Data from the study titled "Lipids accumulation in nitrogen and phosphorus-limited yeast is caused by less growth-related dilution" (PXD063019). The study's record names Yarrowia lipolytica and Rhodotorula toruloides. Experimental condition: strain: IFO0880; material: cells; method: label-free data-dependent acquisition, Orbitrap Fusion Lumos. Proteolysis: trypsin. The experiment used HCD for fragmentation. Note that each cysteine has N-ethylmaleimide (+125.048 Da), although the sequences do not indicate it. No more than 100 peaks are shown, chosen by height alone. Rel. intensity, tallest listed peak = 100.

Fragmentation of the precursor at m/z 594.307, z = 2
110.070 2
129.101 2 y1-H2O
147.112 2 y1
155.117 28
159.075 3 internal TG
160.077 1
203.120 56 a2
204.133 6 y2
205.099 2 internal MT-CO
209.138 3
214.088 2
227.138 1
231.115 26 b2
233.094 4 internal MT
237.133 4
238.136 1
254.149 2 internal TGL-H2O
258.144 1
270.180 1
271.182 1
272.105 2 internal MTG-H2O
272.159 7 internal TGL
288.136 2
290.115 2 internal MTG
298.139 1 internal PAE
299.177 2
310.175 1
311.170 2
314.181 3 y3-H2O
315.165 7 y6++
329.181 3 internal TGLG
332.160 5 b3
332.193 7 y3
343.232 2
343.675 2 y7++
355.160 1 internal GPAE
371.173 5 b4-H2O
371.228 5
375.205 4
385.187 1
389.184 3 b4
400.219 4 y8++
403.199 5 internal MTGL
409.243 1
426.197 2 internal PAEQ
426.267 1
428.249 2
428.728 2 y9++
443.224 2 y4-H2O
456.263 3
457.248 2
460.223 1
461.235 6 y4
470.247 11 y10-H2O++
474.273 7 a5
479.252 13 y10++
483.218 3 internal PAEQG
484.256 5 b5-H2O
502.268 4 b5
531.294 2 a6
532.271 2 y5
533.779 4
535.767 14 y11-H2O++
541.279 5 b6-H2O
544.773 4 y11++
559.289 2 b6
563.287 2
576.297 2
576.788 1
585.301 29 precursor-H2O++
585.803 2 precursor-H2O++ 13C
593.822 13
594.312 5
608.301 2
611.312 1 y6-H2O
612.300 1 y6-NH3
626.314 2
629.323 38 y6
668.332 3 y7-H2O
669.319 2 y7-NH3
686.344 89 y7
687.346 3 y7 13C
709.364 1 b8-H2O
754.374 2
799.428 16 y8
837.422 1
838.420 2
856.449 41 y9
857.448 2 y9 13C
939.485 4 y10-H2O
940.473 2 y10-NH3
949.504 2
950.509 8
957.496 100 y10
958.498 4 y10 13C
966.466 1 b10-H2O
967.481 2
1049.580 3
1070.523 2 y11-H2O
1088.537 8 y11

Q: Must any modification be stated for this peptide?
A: No, none.

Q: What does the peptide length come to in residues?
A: Residue count: 12.

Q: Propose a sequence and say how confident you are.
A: VMTGLGPAEQGK
P(correct): 99%
Alternative assignments: -

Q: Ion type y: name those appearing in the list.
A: y1, y2, y3, y4, y5, y6, y7, y8, y9, y10 and y11.

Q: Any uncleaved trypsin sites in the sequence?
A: No site was missed.

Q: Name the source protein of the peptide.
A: BY PROTMAP: gi|342320486|gb|EGU12426.1| C-1-tetrahydrofolate synthase [Rhodotorula glutinis ATCC 204091] (FGENESH: predicted gene_7.245, A0A0K3CE32, Rhodotorula toruloides), residues 612 to 623; the same sequence is also encoded elsewhere (other genes: 3).

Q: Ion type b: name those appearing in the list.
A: b2, b3, b4, b5 and b6.